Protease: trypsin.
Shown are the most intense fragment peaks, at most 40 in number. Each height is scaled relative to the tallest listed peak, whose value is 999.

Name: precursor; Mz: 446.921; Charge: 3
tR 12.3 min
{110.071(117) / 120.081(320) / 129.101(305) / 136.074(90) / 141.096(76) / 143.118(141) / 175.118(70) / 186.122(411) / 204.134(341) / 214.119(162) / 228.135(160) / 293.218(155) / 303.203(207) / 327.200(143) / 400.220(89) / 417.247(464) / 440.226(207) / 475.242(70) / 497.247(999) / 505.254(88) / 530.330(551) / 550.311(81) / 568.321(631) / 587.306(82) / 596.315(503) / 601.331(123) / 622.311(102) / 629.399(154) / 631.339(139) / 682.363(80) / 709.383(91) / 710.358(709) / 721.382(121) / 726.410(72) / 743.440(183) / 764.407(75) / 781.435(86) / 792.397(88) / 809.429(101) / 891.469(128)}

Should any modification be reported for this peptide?
No, nothing to report.

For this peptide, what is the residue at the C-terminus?
Lysine, written K.

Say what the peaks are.
204.13 → y2 +GK
303.20 → y3 +V
417.25 → y4 +N
530.33 → y5 +I
629.40 → y6 +V
743.44 → y7 +N
440.23 → b4
497.25 → b5 +G
596.32 → b6 +V
710.36 → b7 +N
809.43 → b8 +V
568.32 → b11^2 +INV
129.10 → y1-18
186.12 → y2-18
400.22 → y4-17
726.41 → y7-17
792.40 → b8-17
682.36 → a7
781.44 → a8
214.12 → int VN
228.14 → int IN
327.20 → int NVI

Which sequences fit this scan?
ARPDGVNVINVGK
Confidence: near certain, 99%

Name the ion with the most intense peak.
Ion: b5. m/z: 497.247. Corresponds to the first 5 residues (ARPDG), charge 1+.

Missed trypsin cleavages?
Zero.